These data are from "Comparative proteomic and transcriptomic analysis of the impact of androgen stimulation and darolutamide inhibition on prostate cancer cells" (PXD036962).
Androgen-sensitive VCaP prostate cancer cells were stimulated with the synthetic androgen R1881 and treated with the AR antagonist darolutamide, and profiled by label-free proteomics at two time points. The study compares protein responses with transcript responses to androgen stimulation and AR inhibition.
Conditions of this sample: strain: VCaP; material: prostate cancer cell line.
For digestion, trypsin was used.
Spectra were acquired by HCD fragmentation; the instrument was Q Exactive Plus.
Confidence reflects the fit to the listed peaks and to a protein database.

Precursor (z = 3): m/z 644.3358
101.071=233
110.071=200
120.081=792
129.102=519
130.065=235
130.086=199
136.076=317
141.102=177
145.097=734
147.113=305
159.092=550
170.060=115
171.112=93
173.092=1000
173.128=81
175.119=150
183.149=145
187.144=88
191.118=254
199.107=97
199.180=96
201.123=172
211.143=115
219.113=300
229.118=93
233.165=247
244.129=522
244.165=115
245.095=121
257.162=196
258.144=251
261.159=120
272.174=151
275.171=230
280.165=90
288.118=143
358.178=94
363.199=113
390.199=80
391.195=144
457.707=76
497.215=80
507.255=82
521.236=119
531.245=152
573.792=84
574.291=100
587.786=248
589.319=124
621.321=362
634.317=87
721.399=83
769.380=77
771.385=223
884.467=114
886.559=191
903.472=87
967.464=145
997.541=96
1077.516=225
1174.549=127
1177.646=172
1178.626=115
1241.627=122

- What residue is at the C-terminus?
  It is lysine (K).

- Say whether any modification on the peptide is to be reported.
  Yes. Mods: oxidation on M8.

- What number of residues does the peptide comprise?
  Its length is 16 residues.

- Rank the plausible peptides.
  {"TAAFIWPM[Oxidation]LIHIMDQK": "99%"}

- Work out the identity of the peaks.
  101.07 Q immonium, 110.07 H immonium, 120.08 F immonium, 129.10 y1-H2O, 130.09 y1-NH3, 145.10 a2, 147.11 y1, 159.09 W immonium, 173.09 b2, 191.12 int. AF-CO, 219.11 int. AF, 233.17 int. FI-CO, 244.13 b3, 245.10 int. PM[Oxidation], 257.16 y2-H2O, 258.14 y2-NH3, 261.16 int. FI, 275.17 y2, 358.18 int. PM[Oxidation]L, 363.20 a4, 390.20 y3, 391.20 b4, 497.22 int. HIMD, 521.24 y4, 589.32 y10-CH4SO++, 621.32 y10++, 634.32 y5, 771.39 y6, 884.47 y7, 997.54 y8, 1241.63 y10

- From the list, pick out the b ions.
  b2, b3 and b4.

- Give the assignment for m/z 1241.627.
  The ion y10 gives the peak at m/z 1241.627; it corresponds to the last 10 residues (PMLIHIMDQK), charge 1+.

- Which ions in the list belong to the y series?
  y1, y2, y3, y4, y5, y6, y7, y8 and y10.